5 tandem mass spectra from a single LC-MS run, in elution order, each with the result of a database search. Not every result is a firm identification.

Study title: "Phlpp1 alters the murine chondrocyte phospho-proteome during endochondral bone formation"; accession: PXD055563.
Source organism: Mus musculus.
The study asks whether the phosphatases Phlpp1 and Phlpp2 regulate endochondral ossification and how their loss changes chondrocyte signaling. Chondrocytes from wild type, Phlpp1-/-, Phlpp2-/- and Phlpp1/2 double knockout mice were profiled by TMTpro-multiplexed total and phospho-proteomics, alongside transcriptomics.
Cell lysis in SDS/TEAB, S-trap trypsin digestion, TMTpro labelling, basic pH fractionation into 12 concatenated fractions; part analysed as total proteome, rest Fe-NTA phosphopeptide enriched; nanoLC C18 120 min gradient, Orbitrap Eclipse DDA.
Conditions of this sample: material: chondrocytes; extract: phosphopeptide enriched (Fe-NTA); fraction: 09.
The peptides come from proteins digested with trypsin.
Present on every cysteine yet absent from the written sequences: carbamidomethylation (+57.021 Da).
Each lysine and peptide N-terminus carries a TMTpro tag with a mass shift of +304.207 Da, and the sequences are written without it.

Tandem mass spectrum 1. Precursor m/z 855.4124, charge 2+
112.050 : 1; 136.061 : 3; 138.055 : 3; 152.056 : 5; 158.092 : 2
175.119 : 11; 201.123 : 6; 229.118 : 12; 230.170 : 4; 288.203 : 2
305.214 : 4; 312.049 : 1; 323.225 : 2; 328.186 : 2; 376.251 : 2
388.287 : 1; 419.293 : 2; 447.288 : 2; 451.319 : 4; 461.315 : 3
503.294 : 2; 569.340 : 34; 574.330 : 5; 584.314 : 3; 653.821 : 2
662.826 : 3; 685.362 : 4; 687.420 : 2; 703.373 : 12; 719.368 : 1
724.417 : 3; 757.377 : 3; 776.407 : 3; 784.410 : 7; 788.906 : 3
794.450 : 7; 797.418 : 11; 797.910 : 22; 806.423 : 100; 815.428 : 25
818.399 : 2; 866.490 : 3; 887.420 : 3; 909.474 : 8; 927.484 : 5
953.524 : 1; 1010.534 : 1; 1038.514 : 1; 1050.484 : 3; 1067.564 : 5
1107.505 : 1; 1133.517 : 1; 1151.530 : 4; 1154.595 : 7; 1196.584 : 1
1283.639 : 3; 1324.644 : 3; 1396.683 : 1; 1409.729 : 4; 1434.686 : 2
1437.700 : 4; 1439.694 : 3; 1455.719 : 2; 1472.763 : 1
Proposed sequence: RTYS[Phospho]DEASQLR
Estimated probability: 0.98
Mods: phosphorylation on S4 | Precursor mass error: -0.2 ppm | Protein: Rab11 family-interacting protein 5 (Rab11fip5, Q8R361) | Neutral mass: 1708.810 Da
Peak identities:
112.050 : 1 [unassigned]; 136.061 : 3 [unassigned]; 138.055 : 3 [unassigned]; 152.056 : 5 [unassigned]; 158.092 : 2 [y1-NH3]
175.119 : 11 [y1]; 201.123 : 6 [unassigned]; 229.118 : 12 [unassigned]; 230.170 : 4 [unassigned]; 288.203 : 2 [y2]
305.214 : 4 [whole tag]; 312.049 : 1 [unassigned]; 323.225 : 2 [unassigned]; 328.186 : 2 [unassigned]; 376.251 : 2 [unassigned]
388.287 : 1 [unassigned]; 419.293 : 2 [unassigned]; 447.288 : 2 [unassigned]; 451.319 : 4 [unassigned]; 461.315 : 3 [b1]
503.294 : 2 [y4]; 569.340 : 34 [unassigned]; 574.330 : 5 [y5]; 584.314 : 3 [unassigned]; 653.821 : 2 [unassigned]
662.826 : 3 [b9-H3PO4(2+)]; 685.362 : 4 [y6-H2O]; 687.420 : 2 [unassigned]; 703.373 : 12 [y6]; 719.368 : 1 [b10-H3PO4(2+)]
724.417 : 3 [unassigned]; 757.377 : 3 [unassigned]; 776.407 : 3 [unassigned]; 784.410 : 7 [unassigned]; 788.906 : 3 [unassigned]
794.450 : 7 [b4-H3PO4]; 797.418 : 11 [unassigned]; 797.910 : 22 [unassigned]; 806.423 : 100 [parent-H3PO4(2+)]; 815.428 : 25 [unassigned]
818.399 : 2 [y7]; 866.490 : 3 [unassigned]; 887.420 : 3 [y8-H3PO4]; 909.474 : 8 [b5-H3PO4]; 927.484 : 5 [unassigned]
953.524 : 1 [unassigned]; 1010.534 : 1 [unassigned]; 1038.514 : 1 [b6-H3PO4]; 1050.484 : 3 [y9-H3PO4]; 1067.564 : 5 [unassigned]
1107.505 : 1 [unassigned]; 1133.517 : 1 [unassigned]; 1151.530 : 4 [y10-H3PO4]; 1154.595 : 7 [unassigned]; 1196.584 : 1 [b8-H3PO4]
1283.639 : 3 [unassigned]; 1324.644 : 3 [b9-H3PO4]; 1396.683 : 1 [unassigned]; 1409.729 : 4 [unassigned]; 1434.686 : 2 [unassigned]
1437.700 : 4 [unassigned]; 1439.694 : 3 [unassigned]; 1455.719 : 2 [unassigned]; 1472.763 : 1 [unassigned]

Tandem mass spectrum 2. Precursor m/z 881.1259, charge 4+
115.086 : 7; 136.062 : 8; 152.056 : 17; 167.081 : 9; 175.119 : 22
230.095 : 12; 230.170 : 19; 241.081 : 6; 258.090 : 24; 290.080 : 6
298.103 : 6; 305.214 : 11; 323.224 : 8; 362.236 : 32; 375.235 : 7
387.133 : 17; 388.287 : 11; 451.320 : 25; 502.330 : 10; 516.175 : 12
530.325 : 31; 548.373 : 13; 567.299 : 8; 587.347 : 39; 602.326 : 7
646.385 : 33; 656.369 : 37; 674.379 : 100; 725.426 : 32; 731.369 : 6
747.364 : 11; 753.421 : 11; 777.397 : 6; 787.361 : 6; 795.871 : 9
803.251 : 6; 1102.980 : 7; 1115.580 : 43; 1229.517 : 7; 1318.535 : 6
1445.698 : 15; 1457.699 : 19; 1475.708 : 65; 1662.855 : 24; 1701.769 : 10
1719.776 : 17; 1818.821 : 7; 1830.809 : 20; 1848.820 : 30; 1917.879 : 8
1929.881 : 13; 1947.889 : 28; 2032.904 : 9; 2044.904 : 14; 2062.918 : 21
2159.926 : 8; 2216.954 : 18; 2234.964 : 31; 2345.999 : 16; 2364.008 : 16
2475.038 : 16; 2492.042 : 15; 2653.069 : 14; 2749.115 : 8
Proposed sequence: GPAGSPCEEGDDVEEDGTSDLRDEASS[Phospho]VTR
Estimated probability: 0.55
Alternative assignments: GPAGSPCEEGDDVEEDGTSDLRDEAS[Phospho]SVTR, 0.40
Protein: Zinc finger CCCH domain-containing protein 18 (Zc3h18, Q0P678) | Neutral mass: 3520.474 Da
Peak identities, assuming the first:
115.086 : 7 [unassigned]; 136.062 : 8 [unassigned]; 152.056 : 17 [unassigned]; 167.081 : 9 [unassigned]; 175.119 : 22 [y1]
230.095 : 12 [internal PC-CO]; 230.170 : 19 [unassigned]; 241.081 : 6 [unassigned]; 258.090 : 24 [internal PC]; 290.080 : 6 [internal CE]
298.103 : 6 [unassigned]; 305.214 : 11 [whole tag]; 323.224 : 8 [unassigned]; 362.236 : 32 [b1]; 375.235 : 7 [y3]
387.133 : 17 [internal PCE]; 388.287 : 11 [unassigned]; 451.320 : 25 [unassigned]; 502.330 : 10 [a3]; 516.175 : 12 [internal PCEE]
530.325 : 31 [b3]; 548.373 : 13 [unassigned]; 567.299 : 8 [unassigned]; 587.347 : 39 [b4]; 602.326 : 7 [y6-H3PO4]
646.385 : 33 [a5]; 656.369 : 37 [b5-H2O]; 674.379 : 100 [b5]; 725.426 : 32 [unassigned]; 731.369 : 6 [y7-H3PO4]
747.364 : 11 [unassigned]; 753.421 : 11 [b6-H2O]; 777.397 : 6 [unassigned]; 787.361 : 6 [unassigned]; 795.871 : 9 [y15-H3PO4(2+)]
803.251 : 6 [unassigned]; 1102.980 : 7 [unassigned]; 1115.580 : 43 [y10-H3PO4]; 1229.517 : 7 [unassigned]; 1318.535 : 6 [unassigned]
1445.698 : 15 [unassigned]; 1457.699 : 19 [unassigned]; 1475.708 : 65 [y14-H3PO4]; 1662.855 : 24 [unassigned]; 1701.769 : 10 [unassigned]
1719.776 : 17 [y16-H3PO4]; 1818.821 : 7 [unassigned]; 1830.809 : 20 [unassigned]; 1848.820 : 30 [y17-H3PO4]; 1917.879 : 8 [unassigned]
1929.881 : 13 [unassigned]; 1947.889 : 28 [y18-H3PO4]; 2032.904 : 9 [unassigned]; 2044.904 : 14 [unassigned]; 2062.918 : 21 [y19-H3PO4]
2159.926 : 8 [unassigned]; 2216.954 : 18 [unassigned]; 2234.964 : 31 [y21-H3PO4]; 2345.999 : 16 [unassigned]; 2364.008 : 16 [y22-H3PO4]
2475.038 : 16 [unassigned]; 2492.042 : 15 [unassigned]; 2653.069 : 14 [y24-H3PO4]; 2749.115 : 8 [unassigned]

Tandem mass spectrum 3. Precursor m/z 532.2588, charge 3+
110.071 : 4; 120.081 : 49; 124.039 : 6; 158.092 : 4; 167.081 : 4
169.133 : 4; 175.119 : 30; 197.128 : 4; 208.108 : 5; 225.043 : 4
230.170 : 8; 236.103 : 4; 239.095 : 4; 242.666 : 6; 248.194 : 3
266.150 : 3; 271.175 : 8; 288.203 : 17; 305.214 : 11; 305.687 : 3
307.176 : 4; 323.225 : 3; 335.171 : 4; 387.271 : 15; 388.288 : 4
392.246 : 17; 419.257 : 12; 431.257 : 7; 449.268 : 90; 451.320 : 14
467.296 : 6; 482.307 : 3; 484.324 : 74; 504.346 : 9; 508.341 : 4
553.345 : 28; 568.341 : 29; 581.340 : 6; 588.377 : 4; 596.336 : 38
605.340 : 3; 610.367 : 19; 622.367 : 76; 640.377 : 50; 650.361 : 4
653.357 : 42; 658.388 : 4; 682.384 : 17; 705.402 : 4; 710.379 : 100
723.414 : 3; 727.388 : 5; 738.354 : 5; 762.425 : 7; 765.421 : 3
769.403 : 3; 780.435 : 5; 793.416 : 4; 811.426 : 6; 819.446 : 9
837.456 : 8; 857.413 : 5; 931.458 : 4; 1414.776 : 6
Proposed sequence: SGFGGM[Oxidation]SS[Phospho]PVIR
Estimated probability: 0.98
Mods: oxidation on M6 and phosphorylation on S8 | Precursor mass error: -0.1 ppm | Protein: Nuclear pore complex protein Nup107 (Nup107, Q8BH74) | Neutral mass: 1593.755 Da
Peak identities:
110.071 : 4 [unassigned]; 120.081 : 49 [Imm-F]; 124.039 : 6 [unassigned]; 158.092 : 4 [y1-NH3]; 167.081 : 4 [unassigned]
169.133 : 4 [internal PV-CO]; 175.119 : 30 [y1]; 197.128 : 4 [internal PV]; 208.108 : 5 [unassigned]; 225.043 : 4 [unassigned]
230.170 : 8 [unassigned]; 236.103 : 4 [unassigned]; 239.095 : 4 [unassigned]; 242.666 : 6 [y4(2+)]; 248.194 : 3 [unassigned]
266.150 : 3 [unassigned]; 271.175 : 8 [y2-NH3]; 288.203 : 17 [y2]; 305.214 : 11 [whole tag]; 305.687 : 3 [unassigned]
307.176 : 4 [unassigned]; 323.225 : 3 [unassigned]; 335.171 : 4 [unassigned]; 387.271 : 15 [y3]; 388.288 : 4 [unassigned]
392.246 : 17 [b1]; 419.257 : 12 [unassigned]; 431.257 : 7 [b2-H2O]; 449.268 : 90 [b2]; 451.320 : 14 [unassigned]
467.296 : 6 [y4-NH3]; 482.307 : 3 [unassigned]; 484.324 : 74 [y4]; 504.346 : 9 [unassigned]; 508.341 : 4 [unassigned]
553.345 : 28 [y5-H3PO4]; 568.341 : 29 [a3]; 581.340 : 6 [unassigned]; 588.377 : 4 [unassigned]; 596.336 : 38 [b3]
605.340 : 3 [unassigned]; 610.367 : 19 [unassigned]; 622.367 : 76 [unassigned]; 640.377 : 50 [y6-H3PO4]; 650.361 : 4 [unassigned]
653.357 : 42 [b4]; 658.388 : 4 [unassigned]; 682.384 : 17 [a5]; 705.402 : 4 [unassigned]; 710.379 : 100 [b5]
723.414 : 3 [unassigned]; 727.388 : 5 [unassigned]; 738.354 : 5 [y6]; 762.425 : 7 [unassigned]; 765.421 : 3 [unassigned]
769.403 : 3 [unassigned]; 780.435 : 5 [unassigned]; 793.416 : 4 [b6-CH4SO]; 811.426 : 6 [unassigned]; 819.446 : 9 [unassigned]
837.456 : 8 [unassigned]; 857.413 : 5 [b6]; 931.458 : 4 [unassigned]; 1414.776 : 6 [unassigned]

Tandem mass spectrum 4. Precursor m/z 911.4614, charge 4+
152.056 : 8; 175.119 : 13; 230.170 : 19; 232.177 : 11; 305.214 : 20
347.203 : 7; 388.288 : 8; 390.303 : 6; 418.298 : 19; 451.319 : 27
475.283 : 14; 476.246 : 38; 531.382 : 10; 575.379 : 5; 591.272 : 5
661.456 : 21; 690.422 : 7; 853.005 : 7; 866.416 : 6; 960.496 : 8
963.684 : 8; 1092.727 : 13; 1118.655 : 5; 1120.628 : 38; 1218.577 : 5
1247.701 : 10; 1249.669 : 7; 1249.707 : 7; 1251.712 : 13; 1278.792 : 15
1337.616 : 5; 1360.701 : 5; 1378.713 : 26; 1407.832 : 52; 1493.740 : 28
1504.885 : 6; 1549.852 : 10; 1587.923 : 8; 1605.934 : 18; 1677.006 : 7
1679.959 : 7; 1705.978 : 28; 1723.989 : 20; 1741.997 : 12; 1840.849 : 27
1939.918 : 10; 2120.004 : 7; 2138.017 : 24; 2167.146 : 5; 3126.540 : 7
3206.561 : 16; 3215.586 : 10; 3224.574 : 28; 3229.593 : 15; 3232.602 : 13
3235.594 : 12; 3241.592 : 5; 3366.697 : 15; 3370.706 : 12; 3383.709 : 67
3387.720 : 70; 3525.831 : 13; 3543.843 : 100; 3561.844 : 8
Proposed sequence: LLKEGEEPTVYS[Phospho]DDEEPKDETAR
Estimated probability: 0.99
Mods: phosphorylation on S12 | Precursor mass error: -0.2 ppm | Protein: Membrane-associated progesterone receptor component 1 (Pgrmc1, O55022) | Neutral mass: 3641.816 Da
Peak identities:
152.056 : 8 [unassigned]; 175.119 : 13 [y1]; 230.170 : 19 [unassigned]; 232.177 : 11 [unassigned]; 305.214 : 20 [whole tag]
347.203 : 7 [y3]; 388.288 : 8 [unassigned]; 390.303 : 6 [a1]; 418.298 : 19 [b1]; 451.319 : 27 [unassigned]
475.283 : 14 [unassigned]; 476.246 : 38 [y4]; 531.382 : 10 [b2]; 575.379 : 5 [b5(2+)]; 591.272 : 5 [y5]
661.456 : 21 [unassigned]; 690.422 : 7 [unassigned]; 853.005 : 7 [b10(2+)]; 866.416 : 6 [unassigned]; 960.496 : 8 [unassigned]
963.684 : 8 [b3]; 1092.727 : 13 [b4]; 1118.655 : 5 [unassigned]; 1120.628 : 38 [y7]; 1218.577 : 5 [unassigned]
1247.701 : 10 [unassigned]; 1249.669 : 7 [y8]; 1249.707 : 7 [unassigned]; 1251.712 : 13 [unassigned]; 1278.792 : 15 [b6]
1337.616 : 5 [unassigned]; 1360.701 : 5 [y9-H2O]; 1378.713 : 26 [y9]; 1407.832 : 52 [b7]; 1493.740 : 28 [y10]
1504.885 : 6 [b8]; 1549.852 : 10 [unassigned]; 1587.923 : 8 [b9-H2O]; 1605.934 : 18 [b9]; 1677.006 : 7 [unassigned]
1679.959 : 7 [unassigned]; 1705.978 : 28 [unassigned]; 1723.989 : 20 [unassigned]; 1741.997 : 12 [unassigned]; 1840.849 : 27 [y13-H3PO4]
1939.918 : 10 [y14-H3PO4]; 2120.004 : 7 [unassigned]; 2138.017 : 24 [y16-H3PO4]; 2167.146 : 5 [b14-H3PO4]; 3126.540 : 7 [unassigned]
3206.561 : 16 [unassigned]; 3215.586 : 10 [unassigned]; 3224.574 : 28 [unassigned]; 3229.593 : 15 [unassigned]; 3232.602 : 13 [unassigned]
3235.594 : 12 [unassigned]; 3241.592 : 5 [unassigned]; 3366.697 : 15 [unassigned]; 3370.706 : 12 [b22-H3PO4]; 3383.709 : 67 [unassigned]
3387.720 : 70 [unassigned]; 3525.831 : 13 [unassigned]; 3543.843 : 100 [unassigned]; 3561.844 : 8 [unassigned]

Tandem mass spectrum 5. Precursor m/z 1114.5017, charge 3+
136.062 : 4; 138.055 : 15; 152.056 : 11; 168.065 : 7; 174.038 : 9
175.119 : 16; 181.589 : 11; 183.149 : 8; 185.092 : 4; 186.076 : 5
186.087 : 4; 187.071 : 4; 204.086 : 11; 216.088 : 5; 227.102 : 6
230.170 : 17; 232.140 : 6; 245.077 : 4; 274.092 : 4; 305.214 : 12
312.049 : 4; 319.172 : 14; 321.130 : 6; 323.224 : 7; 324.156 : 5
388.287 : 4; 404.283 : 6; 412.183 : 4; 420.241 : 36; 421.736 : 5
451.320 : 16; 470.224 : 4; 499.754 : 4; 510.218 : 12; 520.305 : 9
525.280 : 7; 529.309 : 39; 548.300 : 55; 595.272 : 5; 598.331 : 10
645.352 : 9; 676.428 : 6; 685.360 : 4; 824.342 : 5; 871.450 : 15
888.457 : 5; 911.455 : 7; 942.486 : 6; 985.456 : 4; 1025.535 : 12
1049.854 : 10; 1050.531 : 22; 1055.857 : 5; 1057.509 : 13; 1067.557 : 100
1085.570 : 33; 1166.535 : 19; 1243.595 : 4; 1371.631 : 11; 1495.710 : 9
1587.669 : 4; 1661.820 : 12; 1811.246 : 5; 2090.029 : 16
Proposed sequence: DQPPEADGQELPLEAS[Phospho]DPESRS[Phospho]PLSGR
Estimated probability: 0.95
Mods: phosphorylation on S16 and phosphorylation on S22 | Precursor mass error: +0.3 ppm | Protein: Calcium/calmodulin-dependent protein kinase kinase 2 (Camkk2, Q8C078) | Neutral mass: 3340.483 Da
Peak identities:
136.062 : 4 [unassigned]; 138.055 : 15 [unassigned]; 152.056 : 11 [unassigned]; 168.065 : 7 [unassigned]; 174.038 : 9 [unassigned]
175.119 : 16 [y1]; 181.589 : 11 [unassigned]; 183.149 : 8 [unassigned]; 185.092 : 4 [unassigned]; 186.076 : 5 [unassigned]
186.087 : 4 [internal GQ]; 187.071 : 4 [internal AD]; 204.086 : 11 [unassigned]; 216.088 : 5 [unassigned]; 227.102 : 6 [internal PE]
230.170 : 17 [unassigned]; 232.140 : 6 [y2]; 245.077 : 4 [unassigned]; 274.092 : 4 [unassigned]; 305.214 : 12 [whole tag]
312.049 : 4 [unassigned]; 319.172 : 14 [y3]; 321.130 : 6 [unassigned]; 323.224 : 7 [unassigned]; 324.156 : 5 [internal PPE]
388.287 : 4 [unassigned]; 404.283 : 6 [unassigned]; 412.183 : 4 [unassigned]; 420.241 : 36 [b1]; 421.736 : 5 [unassigned]
451.320 : 16 [unassigned]; 470.224 : 4 [y8(2+)]; 499.754 : 4 [unassigned]; 510.218 : 12 [internal PPEAD]; 520.305 : 9 [a2]
525.280 : 7 [unassigned]; 529.309 : 39 [y5]; 548.300 : 55 [b2]; 595.272 : 5 [unassigned]; 598.331 : 10 [y6-H3PO4]
645.352 : 9 [b3]; 676.428 : 6 [unassigned]; 685.360 : 4 [unassigned]; 824.342 : 5 [unassigned]; 871.450 : 15 [b5]
888.457 : 5 [unassigned]; 911.455 : 7 [unassigned]; 942.486 : 6 [b6]; 985.456 : 4 [unassigned]; 1025.535 : 12 [unassigned]
1049.854 : 10 [unassigned]; 1050.531 : 22 [unassigned]; 1055.857 : 5 [unassigned]; 1057.509 : 13 [b7]; 1067.557 : 100 [y10-H3PO4]
1085.570 : 33 [unassigned]; 1166.535 : 19 [unassigned]; 1243.595 : 4 [unassigned]; 1371.631 : 11 [b10]; 1495.710 : 9 [unassigned]
1587.669 : 4 [unassigned]; 1661.820 : 12 [unassigned]; 1811.246 : 5 [unassigned]; 2090.029 : 16 [unassigned]